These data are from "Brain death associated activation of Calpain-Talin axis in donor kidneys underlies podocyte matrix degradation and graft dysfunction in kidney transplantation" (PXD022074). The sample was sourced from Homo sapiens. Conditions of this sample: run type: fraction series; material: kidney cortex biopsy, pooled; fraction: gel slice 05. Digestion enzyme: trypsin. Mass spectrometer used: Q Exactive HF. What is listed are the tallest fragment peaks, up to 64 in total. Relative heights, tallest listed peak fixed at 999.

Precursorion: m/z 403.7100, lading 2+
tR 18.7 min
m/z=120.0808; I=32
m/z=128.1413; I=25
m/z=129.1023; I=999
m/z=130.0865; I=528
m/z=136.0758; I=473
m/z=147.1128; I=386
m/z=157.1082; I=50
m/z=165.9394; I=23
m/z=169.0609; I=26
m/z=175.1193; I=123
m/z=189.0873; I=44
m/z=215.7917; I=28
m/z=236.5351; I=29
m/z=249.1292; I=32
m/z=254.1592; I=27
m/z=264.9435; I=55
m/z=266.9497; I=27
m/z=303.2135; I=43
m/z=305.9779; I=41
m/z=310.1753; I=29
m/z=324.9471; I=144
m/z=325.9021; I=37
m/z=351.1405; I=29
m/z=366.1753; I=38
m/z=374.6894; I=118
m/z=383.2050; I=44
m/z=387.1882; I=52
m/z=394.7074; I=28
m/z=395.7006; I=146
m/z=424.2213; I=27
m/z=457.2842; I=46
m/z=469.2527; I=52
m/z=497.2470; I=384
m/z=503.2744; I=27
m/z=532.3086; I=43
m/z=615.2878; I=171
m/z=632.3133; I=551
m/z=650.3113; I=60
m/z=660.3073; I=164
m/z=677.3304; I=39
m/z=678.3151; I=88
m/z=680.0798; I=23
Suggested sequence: RPEGGYK (near certain)
Mods: none
Calculated monoisotopic mass: 805.4083 Da
Mass error: -3.5 ppm
Share of listed intensity explained: 72%
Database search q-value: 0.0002
Protein: Cadherin-related family member 5 (CDHR5, Q9HBB8)
Taxon: Homo sapiens
Stretches of unproven order: none
Marked peaks:
ion	m/z
y1	147.1128
y2	310.1753
y4	424.2213
y6	650.3113
b2	254.1592
b3	383.2050
b5	497.2470
b5^2+	249.1292
b6	660.3073
y1-H2O	129.1023
y1-NH3	130.0865
y6-H2O	632.3133
b3-NH3	366.1753
a5	469.2527
p-H2O^2+	394.7074
imm(Y)	136.0758